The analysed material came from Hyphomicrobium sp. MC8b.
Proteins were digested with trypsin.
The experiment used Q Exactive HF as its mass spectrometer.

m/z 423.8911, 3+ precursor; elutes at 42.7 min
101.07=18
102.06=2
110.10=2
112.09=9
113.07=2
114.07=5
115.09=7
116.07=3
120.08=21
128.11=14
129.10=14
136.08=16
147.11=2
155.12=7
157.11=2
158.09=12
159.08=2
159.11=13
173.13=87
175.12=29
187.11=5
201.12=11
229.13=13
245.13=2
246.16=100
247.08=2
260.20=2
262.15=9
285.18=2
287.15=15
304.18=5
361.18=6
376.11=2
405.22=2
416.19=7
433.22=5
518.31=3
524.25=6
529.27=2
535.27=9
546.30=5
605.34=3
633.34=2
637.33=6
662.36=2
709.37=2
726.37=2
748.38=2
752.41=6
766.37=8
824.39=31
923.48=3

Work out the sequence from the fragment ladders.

The precursor appears at m/z 423.8911 with charge 3+; its neutral mass is 1268.651 Da.

Series: y; read from: C-terminus; start: water plus a proton (19.018):
y1 175.12: +156.10 = R
y2 246.16: +71.04 = A
y3 361.18: +115.02 = D
y4 524.25: +163.07 = Y
y5 637.33: +113.08 = L/I
y6 766.37: +129.04 = E
Subtracting the last y ion from MH+: 503.29 = unidentified residues

Together the steps give [503.29]ELYDAR, with each open stretch written as its mass. L stands for leucine or isoleucine, which have the same mass.

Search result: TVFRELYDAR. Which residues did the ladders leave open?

503.29: TVFR, 503.286 by calculation
The peptide's calculated mass is 1268.651 Da.

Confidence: very high
Fragment matches: y1 +R (175.12); y2 +A (246.16); y3 +D (361.18); y4 +Y (524.25); y5 +L (637.33); y6 +E (766.37); y8 2+ +FR (535.27); b2 +TV (201.12); y1-H2O (157.11); y1-NH3 (158.09); y2-NH3 (229.13); a2 (173.13); FR internal (304.18); FRE internal (433.22); FREL internal (546.30); imm E (102.06); imm R-NH3 (112.09); imm F (120.08); imm Y (136.08)